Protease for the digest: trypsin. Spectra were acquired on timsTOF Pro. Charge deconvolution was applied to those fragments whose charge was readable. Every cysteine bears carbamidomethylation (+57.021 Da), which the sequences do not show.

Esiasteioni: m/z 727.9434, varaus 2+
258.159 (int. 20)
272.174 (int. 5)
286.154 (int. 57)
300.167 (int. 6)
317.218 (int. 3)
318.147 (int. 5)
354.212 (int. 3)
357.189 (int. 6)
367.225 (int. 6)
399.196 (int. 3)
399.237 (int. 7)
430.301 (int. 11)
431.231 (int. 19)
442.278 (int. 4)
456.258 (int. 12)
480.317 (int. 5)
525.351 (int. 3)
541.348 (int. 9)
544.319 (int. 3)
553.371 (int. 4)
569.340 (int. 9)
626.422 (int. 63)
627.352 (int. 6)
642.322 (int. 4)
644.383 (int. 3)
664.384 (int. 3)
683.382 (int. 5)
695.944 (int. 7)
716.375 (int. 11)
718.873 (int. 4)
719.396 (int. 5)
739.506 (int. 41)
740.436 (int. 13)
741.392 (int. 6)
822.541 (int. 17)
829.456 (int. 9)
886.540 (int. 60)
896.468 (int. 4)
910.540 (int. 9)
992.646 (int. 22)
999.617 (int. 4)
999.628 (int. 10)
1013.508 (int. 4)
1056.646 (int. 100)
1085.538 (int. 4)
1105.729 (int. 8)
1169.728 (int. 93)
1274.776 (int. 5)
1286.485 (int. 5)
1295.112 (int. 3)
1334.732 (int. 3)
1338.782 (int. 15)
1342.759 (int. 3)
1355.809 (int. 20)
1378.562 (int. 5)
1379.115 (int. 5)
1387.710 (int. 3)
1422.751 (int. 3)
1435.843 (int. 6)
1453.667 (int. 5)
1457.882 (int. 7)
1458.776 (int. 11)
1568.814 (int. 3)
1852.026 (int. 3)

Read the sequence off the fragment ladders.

The neutral mass calculated from the precursor m/z 727.9434 and charge 2+ is 1453.872 Da.

Take water plus a proton (19.018) as the start and read the y series from the C-terminus:
y? 317.218: +298.200 = residues left unassigned
y? 430.301: +113.083 = L/I
y? 626.422: +196.121 = a gap (could be P + V, in either order)
y? 739.506: +113.084 = L/I
y? 886.540: +147.034 = M(+15.99)
y? 999.628: +113.088 = L/I
y? 1056.646: +57.018 = G
y? 1169.728: +113.082 = L/I
y? 1355.809: +186.081 = W
Subtracting the last y ion from MH+: 99.07 = V

Reading the b ions from the N-terminus, with a proton (1.007) as the start:
b2 286.154: +285.147 = a gap (could be E + R, or V + W, in either order)
b3 399.237: +113.083 = L/I
b4 456.258: +57.021 = G
b5 569.340: +113.082 = L/I
b6 716.375: +147.035 = M(+15.99)
b7 829.456: +113.081 = L/I

Partial sequence: VWLGLM(+15.99)L[gap 196.121]L[gap 298.200]. Mass does not tell L from I, so L stands for either.

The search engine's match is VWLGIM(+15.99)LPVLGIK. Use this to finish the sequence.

196.121 Da is PV, whose residues add up to 196.121.
298.200 Da is GIK, whose residues add up to 298.200.
The whole peptide comes to 1453.873 Da, against 1453.872 measured.

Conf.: near certain
Marked peaks: 258.159 -> a2 | 272.174 -> internal WL-CO | 286.154 -> b2 | 300.167 -> internal WL | 317.218 -> y3 | 318.147 -> internal GIM(+15.99) | 357.189 -> internal WLG | 399.237 -> b3 | 430.301 -> y4 | 431.231 -> internal LGIM(+15.99) | 456.258 -> b4 | 480.317 -> internal PVLGI | 541.348 -> a5 | 569.340 -> b5 | 626.422 -> y6 | 695.944 -> precursor-CH4SO(2+) | 716.375 -> b6 | 739.506 -> y7 | 822.541 -> y8-CH4SO | 829.456 -> b7 | 886.540 -> y8 | 992.646 -> y10-CH4SO | 999.628 -> y9 | 1056.646 -> y10 | 1105.729 -> y11-CH4SO | 1169.728 -> y11 | 1338.782 -> y12-NH3 | 1355.809 -> y12